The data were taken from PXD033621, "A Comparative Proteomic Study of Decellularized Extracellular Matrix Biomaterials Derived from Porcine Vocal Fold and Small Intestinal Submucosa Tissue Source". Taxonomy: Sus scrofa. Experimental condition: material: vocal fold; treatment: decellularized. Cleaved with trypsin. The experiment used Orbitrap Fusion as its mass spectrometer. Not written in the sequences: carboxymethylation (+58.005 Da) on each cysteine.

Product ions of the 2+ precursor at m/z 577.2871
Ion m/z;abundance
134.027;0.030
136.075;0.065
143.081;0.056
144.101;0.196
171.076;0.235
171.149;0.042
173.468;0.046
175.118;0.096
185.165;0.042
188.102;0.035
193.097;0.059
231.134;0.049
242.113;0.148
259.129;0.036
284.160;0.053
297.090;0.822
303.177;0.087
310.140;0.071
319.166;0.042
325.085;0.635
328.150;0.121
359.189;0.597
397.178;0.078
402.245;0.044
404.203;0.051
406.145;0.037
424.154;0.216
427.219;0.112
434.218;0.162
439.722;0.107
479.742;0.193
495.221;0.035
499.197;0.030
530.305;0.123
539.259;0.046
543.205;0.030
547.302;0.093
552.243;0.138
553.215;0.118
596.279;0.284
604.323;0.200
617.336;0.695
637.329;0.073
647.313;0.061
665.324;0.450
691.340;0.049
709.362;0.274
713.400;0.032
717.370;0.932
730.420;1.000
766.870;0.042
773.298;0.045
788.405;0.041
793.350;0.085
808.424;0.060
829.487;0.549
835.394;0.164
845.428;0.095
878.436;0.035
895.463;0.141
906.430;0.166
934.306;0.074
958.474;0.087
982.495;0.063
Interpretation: CYVLSQNLR [99%]
PTMs: only the fixed ones | Theoretical neutral mass: 1152.5597 Da | Mass error: -0.1 ppm | Backbone bonds with an ion: 6 of 8 | Measured neutral mass: 1152.560 Da | Residues the ladder does not order: C1-Y2, N7-L8
Matched peaks: 175.118 -> y1, 402.245 -> y3, 530.305 -> y4, 617.336 -> y5, 730.420 -> y6, 829.487 -> y7, 325.085 -> b2, 424.154 -> b3, 713.400 -> y6-NH3, 406.145 -> b3-H2O, 134.027 -> a1, 297.090 -> a2, 136.075 -> imm(Y)